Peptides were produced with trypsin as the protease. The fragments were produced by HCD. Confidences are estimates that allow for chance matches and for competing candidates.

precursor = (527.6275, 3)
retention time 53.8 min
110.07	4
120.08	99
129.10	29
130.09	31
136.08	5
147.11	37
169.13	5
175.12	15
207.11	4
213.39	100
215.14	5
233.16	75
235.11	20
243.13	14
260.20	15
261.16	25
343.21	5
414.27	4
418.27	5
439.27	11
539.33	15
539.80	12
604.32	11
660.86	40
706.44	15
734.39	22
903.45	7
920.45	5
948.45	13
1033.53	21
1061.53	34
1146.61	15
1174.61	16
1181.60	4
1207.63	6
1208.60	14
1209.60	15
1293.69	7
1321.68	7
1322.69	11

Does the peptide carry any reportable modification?
Nope.

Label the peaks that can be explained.
147.11 = y1 +K | 260.20 = y2 +I | 418.27 = y4 +SA | 539.80 = y9(2+) | 1207.63 = y10 +E | 604.32 = y10(2+) | 660.86 = y11(2+) +L | 734.39 = y12(2+) +F | 261.16 = b2 +IF | 1321.68 = b11 | 129.10 = y1-H2O | 130.09 = y1-NH3 | 233.16 = a2 | 1293.69 = a11 | 215.14 = internal LE-CO | 243.13 = internal LE | 120.08 = immonium F

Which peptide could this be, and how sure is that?
IFLEFERVESAIK - very strong

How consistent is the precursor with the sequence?
Since the calculated m/z is 527.6276, the error works out to -0.2 ppm.

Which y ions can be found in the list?
y1, y2, y4, y9, y10, y11 and y12.